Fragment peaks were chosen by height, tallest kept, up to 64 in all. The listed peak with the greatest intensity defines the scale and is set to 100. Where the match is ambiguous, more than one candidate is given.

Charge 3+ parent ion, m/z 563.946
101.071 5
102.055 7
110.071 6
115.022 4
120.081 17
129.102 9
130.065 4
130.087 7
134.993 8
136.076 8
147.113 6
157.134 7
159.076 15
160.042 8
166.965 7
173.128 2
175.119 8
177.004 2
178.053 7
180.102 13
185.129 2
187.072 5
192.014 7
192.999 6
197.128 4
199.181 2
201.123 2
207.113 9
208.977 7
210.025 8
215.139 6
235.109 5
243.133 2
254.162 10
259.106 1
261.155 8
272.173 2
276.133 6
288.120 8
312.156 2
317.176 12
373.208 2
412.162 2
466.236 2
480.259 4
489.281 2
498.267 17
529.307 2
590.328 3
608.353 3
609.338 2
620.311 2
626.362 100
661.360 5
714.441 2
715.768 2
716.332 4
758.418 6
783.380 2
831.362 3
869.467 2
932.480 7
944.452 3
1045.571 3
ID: TGELSFQWDPRPEK
Reliability: 90%
Formula: C76H112N20O24
Theoretical neutral mass: 1688.8158 Da
Backbone bonds with an ion: 6 of 13
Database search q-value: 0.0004
Protein: Uncharacterized protein (IscW_ISCW009032, B7Q381)
Residues: 1989-2002
Measured neutral mass: 1688.816 Da
Order taken from the database: T1-G2, L4-D9, P12-E13
Peak identities: y5 626.362; Imm-F 120.081; b2 159.076; y1-H2O 129.102; b3 288.120; Imm-E 102.055; y1-NH3 130.087; y1 147.113; Imm-Q 101.071; internal-PRPE 480.259; y5-H2O 608.353; y3 373.208; y5-NH3 609.338; y4 529.307

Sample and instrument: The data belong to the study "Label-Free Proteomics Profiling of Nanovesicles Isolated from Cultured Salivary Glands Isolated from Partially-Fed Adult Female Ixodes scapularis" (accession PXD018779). The sample was obtained from Ixodes scapularis. Conditions of this sample: material: salivary gland extracellular vesicles; time: partially fed adult female, 24 hours ex vivo culture; medium: L15C300 vesicle-free medium; extract: sucrose gradient vesicle fraction. The protein sample was treated with trypsin for digestion. Acquisition was done on Q Exactive HF.